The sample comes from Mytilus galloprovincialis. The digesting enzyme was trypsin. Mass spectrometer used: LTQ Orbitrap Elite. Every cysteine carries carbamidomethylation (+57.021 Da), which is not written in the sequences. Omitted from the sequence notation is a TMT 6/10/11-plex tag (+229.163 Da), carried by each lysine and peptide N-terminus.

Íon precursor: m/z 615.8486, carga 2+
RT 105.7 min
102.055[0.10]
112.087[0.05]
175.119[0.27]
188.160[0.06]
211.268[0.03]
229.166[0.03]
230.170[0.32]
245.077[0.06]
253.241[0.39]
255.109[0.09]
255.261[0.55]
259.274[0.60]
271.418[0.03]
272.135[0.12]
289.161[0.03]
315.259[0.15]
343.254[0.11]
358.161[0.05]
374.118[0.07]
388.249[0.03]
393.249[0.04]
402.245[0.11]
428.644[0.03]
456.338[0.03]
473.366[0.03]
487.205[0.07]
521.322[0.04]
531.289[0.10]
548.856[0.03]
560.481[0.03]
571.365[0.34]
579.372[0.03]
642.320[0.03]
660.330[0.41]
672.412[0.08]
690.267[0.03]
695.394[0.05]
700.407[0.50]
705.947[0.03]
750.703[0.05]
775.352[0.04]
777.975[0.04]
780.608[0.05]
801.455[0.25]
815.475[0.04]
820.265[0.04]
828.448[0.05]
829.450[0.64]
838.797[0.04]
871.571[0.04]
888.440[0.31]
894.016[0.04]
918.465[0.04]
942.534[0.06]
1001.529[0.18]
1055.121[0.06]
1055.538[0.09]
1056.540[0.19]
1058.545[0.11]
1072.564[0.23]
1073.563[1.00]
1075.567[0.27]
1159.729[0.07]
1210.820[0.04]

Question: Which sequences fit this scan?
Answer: LLDEEINR
Probability: 0.99

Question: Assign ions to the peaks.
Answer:
102.055 → immonium E
112.087 → immonium R-NH3
175.119 → y1
230.170 → cleaved tag
272.135 → y2-NH3
289.161 → y2
315.259 → a1
343.254 → b1
358.161 → internal LDE
374.118 → internal DEE
402.245 → y3
456.338 → b2
487.205 → internal LDEE
531.289 → y4
571.365 → b3
642.320 → y5-H2O
660.330 → y5
672.412 → a4
700.407 → b4
775.352 → y6
801.455 → a5
829.450 → b5
888.440 → y7
942.534 → b6

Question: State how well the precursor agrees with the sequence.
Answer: Referenced to the computed m/z of 615.8482, the error is +0.6 ppm.

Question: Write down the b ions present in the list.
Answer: b1, b2, b3, b4, b5 and b6.

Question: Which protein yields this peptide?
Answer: Protein quaking (MGAL_10B065331, A0A8B6ERZ5), residues 83 to 90.

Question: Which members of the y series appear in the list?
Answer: y1, y2, y3, y4, y5, y6 and y7.